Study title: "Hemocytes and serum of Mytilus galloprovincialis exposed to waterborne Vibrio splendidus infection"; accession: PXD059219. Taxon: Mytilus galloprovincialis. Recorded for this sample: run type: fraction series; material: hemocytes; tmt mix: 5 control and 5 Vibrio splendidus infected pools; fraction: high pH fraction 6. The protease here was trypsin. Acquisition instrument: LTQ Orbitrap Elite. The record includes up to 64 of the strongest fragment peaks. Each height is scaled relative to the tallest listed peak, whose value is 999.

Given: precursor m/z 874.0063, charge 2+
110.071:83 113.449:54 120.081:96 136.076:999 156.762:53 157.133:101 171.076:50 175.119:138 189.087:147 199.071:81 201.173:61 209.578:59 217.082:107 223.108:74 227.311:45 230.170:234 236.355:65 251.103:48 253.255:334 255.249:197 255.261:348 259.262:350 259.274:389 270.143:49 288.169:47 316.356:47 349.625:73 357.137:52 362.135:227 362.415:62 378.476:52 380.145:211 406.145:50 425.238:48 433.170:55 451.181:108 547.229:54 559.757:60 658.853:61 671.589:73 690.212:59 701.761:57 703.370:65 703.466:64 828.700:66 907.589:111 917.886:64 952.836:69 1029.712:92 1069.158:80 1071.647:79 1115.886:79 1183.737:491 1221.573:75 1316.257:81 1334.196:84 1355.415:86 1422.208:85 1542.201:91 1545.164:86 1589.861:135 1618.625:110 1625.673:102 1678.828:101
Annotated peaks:
175.12 → y1 +R
907.59 → y5
1183.74 → y7 +YI
217.08 → b2 +ES
380.15 → b3 +Y
451.18 → b4 +A
199.07 → b2-H2O
362.14 → b3-H2O
433.17 → b4-H2O
189.09 → a2
136.08 → imm. Y
230.17 → cleaved tag
Match: ESYAIYIYK[+229.1629]VLR
Confidence: firm, 99%
Modifications: a TMT 6/10/11-plex tag on K9; Calculated mass: 1745.9919 Da; Error: +3.5 ppm; Bonds covered: 6 of 11; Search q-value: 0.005; Species: Mytilus galloprovincialis; Observed mass: 1745.998 Da; Order not fixed by the main ion series: E1-S2, Y6-I7, Y8-L11